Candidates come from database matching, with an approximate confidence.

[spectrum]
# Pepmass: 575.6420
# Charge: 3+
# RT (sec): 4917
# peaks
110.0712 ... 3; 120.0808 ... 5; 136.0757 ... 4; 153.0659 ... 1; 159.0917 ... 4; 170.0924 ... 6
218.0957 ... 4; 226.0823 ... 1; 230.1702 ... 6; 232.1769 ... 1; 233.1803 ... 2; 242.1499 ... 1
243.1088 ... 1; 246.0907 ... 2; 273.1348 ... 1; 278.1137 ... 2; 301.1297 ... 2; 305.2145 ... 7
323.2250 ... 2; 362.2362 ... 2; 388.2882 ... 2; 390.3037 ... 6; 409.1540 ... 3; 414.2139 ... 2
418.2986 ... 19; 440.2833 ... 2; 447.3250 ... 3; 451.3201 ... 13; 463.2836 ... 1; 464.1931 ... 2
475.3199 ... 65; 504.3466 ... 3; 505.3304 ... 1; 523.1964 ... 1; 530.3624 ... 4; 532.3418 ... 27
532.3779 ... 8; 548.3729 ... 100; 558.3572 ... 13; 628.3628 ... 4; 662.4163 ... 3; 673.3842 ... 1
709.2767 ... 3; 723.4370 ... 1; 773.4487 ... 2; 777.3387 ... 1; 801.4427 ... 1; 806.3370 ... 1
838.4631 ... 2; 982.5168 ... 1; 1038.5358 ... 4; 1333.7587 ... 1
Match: NMYNWLLQNPK[TMTpro]
Reliability: secure
Next best: none
PTMs: a TMTpro tag on K11; Formula: C73[13C]7H122N18[15N]2O20S; Matched intensity: 43%; Species: Rattus norvegicus; Precursor neutral mass: 1723.904 Da
Peak identities:
| m/z | ion |
|---|---|
| 136.0757 | immonium Y |
| 159.0917 | immonium W |
| 218.0957 | a2 |
| 246.0907 | b2 |
| 305.2145 | cleaved tag |
| 409.1540 | b3 |
| 414.2139 | NWL internal |
| 451.3201 | y1 |
| 464.1931 | YNW internal |
| 523.1964 | b4 |
| 530.3624 | y2-H2O |
| 548.3729 | y2 |
| 662.4163 | y3 |
| 709.2767 | b5 |
| 773.4487 | y4-NH3 |

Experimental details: The sample was prepared from Rattus norvegicus. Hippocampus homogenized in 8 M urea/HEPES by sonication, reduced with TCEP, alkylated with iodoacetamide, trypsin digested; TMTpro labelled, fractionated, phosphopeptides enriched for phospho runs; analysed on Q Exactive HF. Cleaved with trypsin. Acquisition instrument: Q Exactive HF.